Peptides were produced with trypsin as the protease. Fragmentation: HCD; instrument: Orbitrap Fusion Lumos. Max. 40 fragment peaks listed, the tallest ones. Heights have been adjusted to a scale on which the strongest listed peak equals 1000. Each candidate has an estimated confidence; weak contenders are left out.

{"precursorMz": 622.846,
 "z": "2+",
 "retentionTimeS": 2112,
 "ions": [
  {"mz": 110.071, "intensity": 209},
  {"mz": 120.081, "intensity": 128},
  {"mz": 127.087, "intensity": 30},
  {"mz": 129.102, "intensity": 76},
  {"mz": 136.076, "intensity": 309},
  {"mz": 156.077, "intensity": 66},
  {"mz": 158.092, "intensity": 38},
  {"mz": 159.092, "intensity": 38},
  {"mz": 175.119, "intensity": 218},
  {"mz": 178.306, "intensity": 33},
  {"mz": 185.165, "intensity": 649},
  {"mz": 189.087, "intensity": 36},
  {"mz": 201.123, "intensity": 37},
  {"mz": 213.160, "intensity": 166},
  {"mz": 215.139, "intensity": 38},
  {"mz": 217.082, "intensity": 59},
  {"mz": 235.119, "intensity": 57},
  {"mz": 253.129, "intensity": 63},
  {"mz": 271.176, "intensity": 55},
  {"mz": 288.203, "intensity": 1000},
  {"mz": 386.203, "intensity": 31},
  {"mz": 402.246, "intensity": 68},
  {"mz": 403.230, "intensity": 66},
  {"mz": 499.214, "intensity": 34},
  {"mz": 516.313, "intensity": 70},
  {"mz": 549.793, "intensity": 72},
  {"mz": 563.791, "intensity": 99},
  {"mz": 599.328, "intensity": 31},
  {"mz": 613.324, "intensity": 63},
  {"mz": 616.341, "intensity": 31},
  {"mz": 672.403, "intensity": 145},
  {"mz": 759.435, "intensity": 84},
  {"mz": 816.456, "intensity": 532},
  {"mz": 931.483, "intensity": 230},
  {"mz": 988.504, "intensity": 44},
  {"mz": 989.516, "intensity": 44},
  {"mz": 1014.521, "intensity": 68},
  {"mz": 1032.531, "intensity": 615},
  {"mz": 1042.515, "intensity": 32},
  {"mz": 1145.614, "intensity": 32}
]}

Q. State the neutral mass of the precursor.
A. That works out to 1243.677 Da: (m/z − 1.00728) × 2.

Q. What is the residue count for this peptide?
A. The peptide has 12 residues.

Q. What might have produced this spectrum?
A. VITDGSGVIDIR
Est. probability: 0.99

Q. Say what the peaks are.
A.
288.203  y2
185.165  a2
1032.531  y10
816.456  y8
931.483  y9
175.119  y1
213.160  b2
672.403  y6
759.435  y7
516.313  y4
1014.521  y10-H2O
403.230  y3
217.082  internal TD
271.176  y2-NH3
215.139  internal IT
158.092  y1-NH3
189.087  internal TD-CO
1145.614  y11
386.203  y3-NH3

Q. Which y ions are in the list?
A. y1, y2, y3, y4, y6, y7, y8, y9, y10 and y11.

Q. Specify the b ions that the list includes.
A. b2.